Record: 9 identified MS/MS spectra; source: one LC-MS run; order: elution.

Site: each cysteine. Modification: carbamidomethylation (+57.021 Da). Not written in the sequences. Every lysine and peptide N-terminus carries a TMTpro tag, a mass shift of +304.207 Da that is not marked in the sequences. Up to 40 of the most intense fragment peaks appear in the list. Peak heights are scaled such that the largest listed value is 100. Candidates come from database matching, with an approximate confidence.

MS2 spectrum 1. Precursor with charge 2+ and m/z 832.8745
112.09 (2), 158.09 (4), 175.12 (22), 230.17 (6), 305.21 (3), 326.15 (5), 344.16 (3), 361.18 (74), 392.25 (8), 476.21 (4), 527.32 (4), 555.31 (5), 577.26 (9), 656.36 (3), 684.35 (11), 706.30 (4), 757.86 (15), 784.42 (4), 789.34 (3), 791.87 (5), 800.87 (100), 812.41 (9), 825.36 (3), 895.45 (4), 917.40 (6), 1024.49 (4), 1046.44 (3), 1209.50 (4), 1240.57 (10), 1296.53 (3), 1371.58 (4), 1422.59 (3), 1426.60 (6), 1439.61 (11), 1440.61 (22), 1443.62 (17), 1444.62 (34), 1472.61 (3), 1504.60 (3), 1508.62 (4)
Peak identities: 175.12 is y1 +R | 361.18 is y3 +GE | 476.21 is y4 +D | 577.26 is y5 +T | 706.30 is y6 +E | 392.25 is b1 +S | 555.31 is b2 +Y | 684.35 is b3 +E | 812.41 is b4 +Q | 158.09 is y1-NH3 | 344.16 is y3-NH3 | 789.34 is y7-CH4SO | 917.40 is y8-CH4SO | 1046.44 is y9-CH4SO | 1209.50 is y10-CH4SO | 895.45 is b5-CH4SO | 1024.49 is b6-CH4SO | 1240.57 is b8-CH4SO | 1472.61 is b10-H2O | 527.32 is a2 | 656.36 is a3 | 784.42 is a4 | 800.87 is p-CH4SO++ | 112.09 is R-NH3 immonium | 305.21 is whole tag
ID: SYEQM(ox)ETDGER
Posterior probability: 99%
Alternatives: -
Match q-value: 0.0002

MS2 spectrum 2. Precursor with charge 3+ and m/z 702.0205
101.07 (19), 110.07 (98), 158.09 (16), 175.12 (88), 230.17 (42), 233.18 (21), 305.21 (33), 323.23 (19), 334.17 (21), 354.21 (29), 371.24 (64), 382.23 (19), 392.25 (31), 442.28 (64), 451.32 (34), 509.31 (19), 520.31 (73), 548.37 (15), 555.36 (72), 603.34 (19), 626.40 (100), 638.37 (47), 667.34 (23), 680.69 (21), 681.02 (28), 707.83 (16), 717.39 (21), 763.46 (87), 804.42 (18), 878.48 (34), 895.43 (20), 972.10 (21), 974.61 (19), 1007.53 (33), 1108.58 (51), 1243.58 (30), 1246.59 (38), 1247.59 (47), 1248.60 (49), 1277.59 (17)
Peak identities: 175.12 is y1 +R | 371.24 is y3 +PV | 442.28 is y4 +A | 555.36 is y5 +L | 626.40 is y6 +A | 763.46 is y7 +H | 382.23 is y7++ | 878.48 is y8 +D | 1007.53 is y9 +E | 1108.58 is y10 +T | 392.25 is b1 +S | 520.31 is b2 +Q | 667.34 is b3 +M(ox) | 158.09 is y1-NH3 | 354.21 is y3-NH3 | 603.34 is b3-CH4SO | 717.39 is b4-CH4SO | 804.42 is b5-CH4SO | 1277.59 is b9-CH4SO | 680.69 is p-CH4SO+++ | 101.07 is Q immonium | 110.07 is H immonium | 305.21 is whole tag | 681.02 is p-CH4SO+++ isotope
ID: SQM(ox)NSQTEDHALAPVR
Posterior probability: 99%
Alternatives: -
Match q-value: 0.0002

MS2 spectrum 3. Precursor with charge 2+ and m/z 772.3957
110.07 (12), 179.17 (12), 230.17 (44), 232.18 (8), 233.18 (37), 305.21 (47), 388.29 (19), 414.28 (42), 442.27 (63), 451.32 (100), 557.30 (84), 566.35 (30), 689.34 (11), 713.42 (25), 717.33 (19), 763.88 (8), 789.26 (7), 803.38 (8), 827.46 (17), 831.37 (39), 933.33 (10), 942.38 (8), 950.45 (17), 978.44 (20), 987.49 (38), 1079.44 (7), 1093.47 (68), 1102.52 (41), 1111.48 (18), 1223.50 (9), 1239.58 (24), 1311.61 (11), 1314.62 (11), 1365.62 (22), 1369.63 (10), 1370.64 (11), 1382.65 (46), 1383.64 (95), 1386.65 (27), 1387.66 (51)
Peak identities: 451.32 is y1 +K | 566.35 is y2 +D | 713.42 is y3 +F | 827.46 is y4 +N | 987.49 is y5 +C | 1102.52 is y6 +D | 442.27 is b1 +H | 557.30 is b2 +D | 717.33 is b3 +C | 831.37 is b4 +N | 978.44 is b5 +F | 1093.47 is b6 +D | 414.28 is a1 | 689.34 is a3 | 803.38 is a4 | 950.45 is a5 | 763.88 is p-NH3++ | 110.07 is H immonium | 305.21 is whole tag
ID: HDCNFDK
Posterior probability: 99%
Alternatives: -
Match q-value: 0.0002

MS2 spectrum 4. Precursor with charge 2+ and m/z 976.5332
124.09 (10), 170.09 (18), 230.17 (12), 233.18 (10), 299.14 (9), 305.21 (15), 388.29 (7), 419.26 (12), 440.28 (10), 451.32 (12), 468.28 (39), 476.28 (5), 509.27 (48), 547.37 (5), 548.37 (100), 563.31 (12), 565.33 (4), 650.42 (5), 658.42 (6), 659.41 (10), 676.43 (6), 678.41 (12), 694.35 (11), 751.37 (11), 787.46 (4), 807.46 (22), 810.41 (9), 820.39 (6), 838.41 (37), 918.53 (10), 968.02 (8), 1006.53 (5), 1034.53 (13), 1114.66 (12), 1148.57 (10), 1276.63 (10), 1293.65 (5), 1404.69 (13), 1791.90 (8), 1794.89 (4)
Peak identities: 451.32 is y1 +K | 548.37 is y2 +P | 676.43 is y3 +Q | 918.53 is y5 +NQ | 1114.66 is y7 +PV | 419.26 is b1 +N | 476.28 is b2 +G | 563.31 is b3 +S | 694.35 is b4 +M | 751.37 is b5 +G | 838.41 is b6 +S | 1034.53 is b8 +PV | 1148.57 is b9 +N | 1276.63 is b10 +Q | 1404.69 is b11 +Q | 658.42 is y3-H2O | 659.41 is y3-NH3 | 787.46 is y4-NH3 | 820.39 is b6-H2O | 810.41 is a6 | 1006.53 is a8 | 968.02 is p-NH3++ | 305.21 is whole tag
ID: NGSMGSPVNQQPK
Posterior probability: 99%
Alternatives: -
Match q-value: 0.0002

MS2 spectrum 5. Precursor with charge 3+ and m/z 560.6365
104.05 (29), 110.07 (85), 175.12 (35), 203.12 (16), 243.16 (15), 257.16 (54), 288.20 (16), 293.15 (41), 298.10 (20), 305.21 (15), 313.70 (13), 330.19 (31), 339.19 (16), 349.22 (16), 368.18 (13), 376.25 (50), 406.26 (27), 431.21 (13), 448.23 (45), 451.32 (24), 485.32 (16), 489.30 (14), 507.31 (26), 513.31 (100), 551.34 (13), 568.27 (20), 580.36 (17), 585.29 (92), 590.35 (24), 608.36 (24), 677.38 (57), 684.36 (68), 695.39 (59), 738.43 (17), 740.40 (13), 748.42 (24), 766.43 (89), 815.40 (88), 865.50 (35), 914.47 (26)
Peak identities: 175.12 is y1 +R | 288.20 is y2 +L | 448.23 is y3 +C | 585.29 is y4 +H | 293.15 is y4++ | 684.36 is y5 +V | 815.40 is y6 +M | 914.47 is y7 +V | 406.26 is b1 +T | 507.31 is b2 +T | 608.36 is b3 +T | 695.39 is b4 +S | 766.43 is b5 +A | 865.50 is b6 +V | 431.21 is y3-NH3 | 568.27 is y4-NH3 | 489.30 is b2-H2O | 590.35 is b3-H2O | 677.38 is b4-H2O | 748.42 is b5-H2O | 580.36 is a3 | 738.43 is a5 | 298.10 is HC internal | 368.18 is MVH internal | 104.05 is M immonium | 110.07 is H immonium | 305.21 is whole tag
ID: TTTSAVMVHCLR
Posterior probability: 99%
Alternatives: -
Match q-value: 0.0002

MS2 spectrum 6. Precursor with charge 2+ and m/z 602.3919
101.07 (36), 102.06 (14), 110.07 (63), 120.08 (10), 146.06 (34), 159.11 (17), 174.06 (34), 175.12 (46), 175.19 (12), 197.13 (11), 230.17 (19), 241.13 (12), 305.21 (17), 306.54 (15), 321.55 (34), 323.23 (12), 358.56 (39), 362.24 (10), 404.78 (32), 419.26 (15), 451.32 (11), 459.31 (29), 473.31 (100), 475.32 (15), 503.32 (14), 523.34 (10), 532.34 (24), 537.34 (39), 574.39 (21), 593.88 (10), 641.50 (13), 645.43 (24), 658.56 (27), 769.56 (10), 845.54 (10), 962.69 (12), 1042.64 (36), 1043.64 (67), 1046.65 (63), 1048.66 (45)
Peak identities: 175.12 is y1 +R | 419.26 is b1 +N | 532.34 is b2 +I | 645.43 is b3 +I | 845.54 is b5 +IS | 593.88 is p-NH3++ | 305.21 is whole tag
ID: NIIISLAR
Posterior probability: 90%
Alternatives: -
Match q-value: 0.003

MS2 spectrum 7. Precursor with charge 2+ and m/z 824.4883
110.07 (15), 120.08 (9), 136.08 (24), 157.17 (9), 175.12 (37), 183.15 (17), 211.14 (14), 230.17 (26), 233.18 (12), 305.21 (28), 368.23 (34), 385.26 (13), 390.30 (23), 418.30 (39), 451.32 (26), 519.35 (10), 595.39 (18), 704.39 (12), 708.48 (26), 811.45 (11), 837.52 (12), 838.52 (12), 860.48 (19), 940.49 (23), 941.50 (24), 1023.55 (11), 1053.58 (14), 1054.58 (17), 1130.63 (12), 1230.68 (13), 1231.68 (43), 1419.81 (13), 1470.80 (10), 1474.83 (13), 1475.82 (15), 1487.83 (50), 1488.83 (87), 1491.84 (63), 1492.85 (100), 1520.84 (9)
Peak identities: 175.12 is y1 +R | 385.26 is y3 +PI | 595.39 is y5 +PL | 708.48 is y6 +I | 837.52 is y7 +E | 1230.68 is y10 +TYE | 418.30 is b1 +I | 519.35 is b2 +T | 811.45 is b4 +YE | 940.49 is b5 +E | 1053.58 is b6 +I | 368.23 is y3-NH3 | 390.30 is a1 | 136.08 is Y immonium | 305.21 is whole tag | 838.52 is y7 isotope | 941.50 is b5 isotope | 1054.58 is b6 isotope
ID: ITYEEIPLPIR
Posterior probability: 99%
Alternatives: -
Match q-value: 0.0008

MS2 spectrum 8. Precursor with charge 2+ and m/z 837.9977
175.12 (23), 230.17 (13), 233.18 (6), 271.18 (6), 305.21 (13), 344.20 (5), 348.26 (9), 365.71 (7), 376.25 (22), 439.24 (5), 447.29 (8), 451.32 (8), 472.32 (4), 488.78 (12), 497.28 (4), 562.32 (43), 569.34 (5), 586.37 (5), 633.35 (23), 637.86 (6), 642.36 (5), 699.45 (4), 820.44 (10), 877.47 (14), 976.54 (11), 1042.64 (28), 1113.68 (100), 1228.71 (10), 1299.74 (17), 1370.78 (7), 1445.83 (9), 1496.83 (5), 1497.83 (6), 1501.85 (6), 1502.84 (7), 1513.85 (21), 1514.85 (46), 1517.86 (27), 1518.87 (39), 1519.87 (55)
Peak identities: 175.12 is y1 +R | 472.32 is y4 +AII | 586.37 is y5 +N | 699.45 is y6 +I | 1042.64 is y9 +PFV | 1113.68 is y10 +A | 1228.71 is y11 +D | 1299.74 is y12 +A | 376.25 is b1 +A | 447.29 is b2 +A | 562.32 is b3 +D | 633.35 is b4 +A | 877.47 is b6 +PF | 976.54 is b7 +V | 271.18 is y2-NH3 | 569.34 is y5-NH3 | 1370.78 is b11-NH3 | 348.26 is a1 | 344.20 is PFV internal | 642.36 is PFVINA internal | 305.21 is whole tag
ID: AADAPFVINAIIR
Posterior probability: 99%
Alternatives: -
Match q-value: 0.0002

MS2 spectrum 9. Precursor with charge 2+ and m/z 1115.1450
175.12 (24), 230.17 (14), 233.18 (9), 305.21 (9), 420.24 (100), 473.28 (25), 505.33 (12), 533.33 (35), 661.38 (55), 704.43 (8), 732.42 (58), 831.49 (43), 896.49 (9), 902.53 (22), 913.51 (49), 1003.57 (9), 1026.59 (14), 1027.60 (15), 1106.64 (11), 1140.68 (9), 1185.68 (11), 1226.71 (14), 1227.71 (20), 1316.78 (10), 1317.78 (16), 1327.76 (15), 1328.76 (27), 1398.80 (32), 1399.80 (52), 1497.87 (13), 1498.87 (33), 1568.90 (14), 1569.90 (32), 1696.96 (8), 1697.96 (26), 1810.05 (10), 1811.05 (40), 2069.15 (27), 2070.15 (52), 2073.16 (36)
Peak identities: 175.12 is y1 +R | 473.28 is y4 +ANL | 913.51 is y8 | 1026.59 is y9 +L | 1226.71 is y11 +SL | 1327.76 is y12 +T | 1398.80 is y13 +A | 1497.87 is y14 +V | 1568.90 is y15 +A | 1696.96 is y16 +Q | 1810.05 is y17 +I | 420.24 is b1 +D | 533.33 is b2 +I | 661.38 is b3 +Q | 732.42 is b4 +A | 831.49 is b5 +V | 902.53 is b6 +A | 1003.57 is b7 +T | 1316.78 is b10 +SLL | 896.49 is y8-NH3 | 1185.68 is b9-H2O | 505.33 is a2 | 704.43 is a4 | 1106.64 is p-NH3++ | 305.21 is whole tag | 1027.60 is y9 isotope | 1227.71 is y11 isotope | 1317.78 is b10 isotope | 1399.80 is y13 isotope
ID: DIQAVATSLLPLTEANLR
Posterior probability: 99%
Alternatives: -
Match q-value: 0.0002

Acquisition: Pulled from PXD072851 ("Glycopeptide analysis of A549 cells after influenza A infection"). Sample conditions: organism: Homo sapiens; influenza A virus; strain: A549; material: cells; fraction: F14. Enzyme used for proteolysis: trypsin. Note that fragmentation was by HCD.